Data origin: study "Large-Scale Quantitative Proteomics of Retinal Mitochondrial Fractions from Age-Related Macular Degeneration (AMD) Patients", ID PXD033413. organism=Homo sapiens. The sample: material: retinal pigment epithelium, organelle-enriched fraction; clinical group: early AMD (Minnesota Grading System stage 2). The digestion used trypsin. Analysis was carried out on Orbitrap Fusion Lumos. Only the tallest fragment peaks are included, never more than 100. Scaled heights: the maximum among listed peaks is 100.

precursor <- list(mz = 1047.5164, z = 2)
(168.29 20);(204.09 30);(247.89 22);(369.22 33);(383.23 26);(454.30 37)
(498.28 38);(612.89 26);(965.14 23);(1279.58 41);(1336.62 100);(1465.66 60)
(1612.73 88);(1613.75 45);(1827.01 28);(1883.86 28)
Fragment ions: 383.23 b4, 498.28 y4, 1279.58 y11, 1336.62 y12, 1465.66 y13, 1612.73 y14, 1883.86 y17
Match: LPTAVFEGPSFGYTEHSVR
Match confidence: 90%
PTMs: none
Molecular formula: C96H140N24O29
Calculated mass: 2093.0218 Da
Precursor mass error: -1.7 ppm
Cleavages seen: 7 of 18
Source protein: Dystrobrevin beta (DTNB, O60941)
Location: 177-195
Measured neutral mass: 2093.018 Da
Stretches of unproven order: L1-P2, T3-A4, P9-E15, H16-R19